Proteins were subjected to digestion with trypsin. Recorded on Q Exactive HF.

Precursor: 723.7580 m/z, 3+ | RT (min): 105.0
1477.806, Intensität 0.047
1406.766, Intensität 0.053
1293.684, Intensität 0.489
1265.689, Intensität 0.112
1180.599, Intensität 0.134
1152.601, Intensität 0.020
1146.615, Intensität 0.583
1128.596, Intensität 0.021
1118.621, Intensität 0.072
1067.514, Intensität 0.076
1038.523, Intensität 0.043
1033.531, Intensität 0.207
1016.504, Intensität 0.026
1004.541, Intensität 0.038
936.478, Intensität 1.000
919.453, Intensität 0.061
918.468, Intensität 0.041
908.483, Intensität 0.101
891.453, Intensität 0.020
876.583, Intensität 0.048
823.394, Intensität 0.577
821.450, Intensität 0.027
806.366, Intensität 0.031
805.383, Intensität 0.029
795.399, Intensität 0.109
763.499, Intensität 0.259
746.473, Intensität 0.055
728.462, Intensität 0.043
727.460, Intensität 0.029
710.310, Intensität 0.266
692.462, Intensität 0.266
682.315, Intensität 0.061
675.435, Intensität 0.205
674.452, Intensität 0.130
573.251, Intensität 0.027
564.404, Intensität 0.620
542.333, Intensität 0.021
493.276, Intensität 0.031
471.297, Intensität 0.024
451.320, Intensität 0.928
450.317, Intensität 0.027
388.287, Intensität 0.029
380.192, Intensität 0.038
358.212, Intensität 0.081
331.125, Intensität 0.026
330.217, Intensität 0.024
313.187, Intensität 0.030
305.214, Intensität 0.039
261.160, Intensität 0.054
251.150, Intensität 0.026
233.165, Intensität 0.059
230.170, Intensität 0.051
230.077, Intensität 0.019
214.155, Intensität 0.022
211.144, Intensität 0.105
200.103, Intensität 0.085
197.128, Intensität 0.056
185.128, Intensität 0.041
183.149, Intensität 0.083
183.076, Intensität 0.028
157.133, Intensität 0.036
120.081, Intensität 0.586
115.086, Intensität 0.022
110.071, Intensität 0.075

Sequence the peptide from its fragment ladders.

The precursor ion (m/z 723.7580, charge 3+) has a neutral mass of 2168.252 Da.

The y-ion series, read from the C-terminus, with a start of 19.018 (water plus a proton):
y1 451.320: +432.302 = K(+304.21)
y2 564.404: +113.084 = L/I
y3 692.462: +128.058 = Q
y4 763.499: +71.037 = A
y5 876.583: +113.084 = L/I
Spacing between the final y ion and MH+: 1292.68 = an unresolved gap

Reading the b ions from the N-terminus, with a proton (1.007) as the start:
b2 230.077: +229.070 = a gap that could be D + N
b3 331.125: +101.048 = T
b5 573.251: +242.126 = a gap that could be E + L/I
b6 710.310: +137.059 = H
b7 823.394: +113.084 = L/I
b8 936.478: +113.084 = L/I
b9 1033.531: +97.053 = P
b10 1146.615: +113.084 = L/I
b11 1293.684: +147.069 = F
b12 1406.766: +113.082 = L/I
b13 1477.806: +71.040 = A
Spacing between the final b ion and MH+ minus water: 673.44 = an unresolved gap

What the steps support is [229.070]T[242.126]HLLPLFLAQLK(+304.21); they leave the rest open. Mass does not tell L from I, so L stands for either.

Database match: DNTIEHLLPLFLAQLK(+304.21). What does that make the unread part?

DN accounts for the 229.070 gap (calc. 229.070).
IE accounts for the 242.126 gap (calc. 242.127).
Whole peptide: calculated 2168.253 Da, measured 2168.252.

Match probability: 0.99
Explained peaks: 110.071 = imm(H), 120.081 = imm(F), 157.133 = int(LA-CO), 183.149 = int(LP-CO), 185.128 = int(LA), 200.103 = int(AQ), 211.144 = int(LP), 230.077 = b2, 233.165 = int(LF-CO), 251.150 = int(HL), 261.160 = int(LF), 305.214 = whole tag, 313.187 = int(LAQ), 331.125 = b3, 358.212 = int(PLF), 380.192 = int(IEH), 451.320 = y1, 471.297 = int(LPLF), 493.276 = int(IEHL), 542.333 = int(PLFLA), 564.404 = y2, 573.251 = b5, 674.452 = y3-H2O, 675.435 = y3-NH3, 682.315 = a6, 692.462 = y3, 710.310 = b6, 746.473 = y4-NH3, 763.499 = y4, 795.399 = a7, 805.383 = b7-H2O, 806.366 = b7-NH3, 823.394 = b7, 876.583 = y5, 908.483 = a8, 918.468 = b8-H2O, 919.453 = b8-NH3, 936.478 = b8, 1016.504 = b9-NH3, 1033.531 = b9, 1118.621 = a10, 1128.596 = b10-H2O, 1146.615 = b10, 1265.689 = a11, 1293.684 = b11, 1406.766 = b12, 1477.806 = b13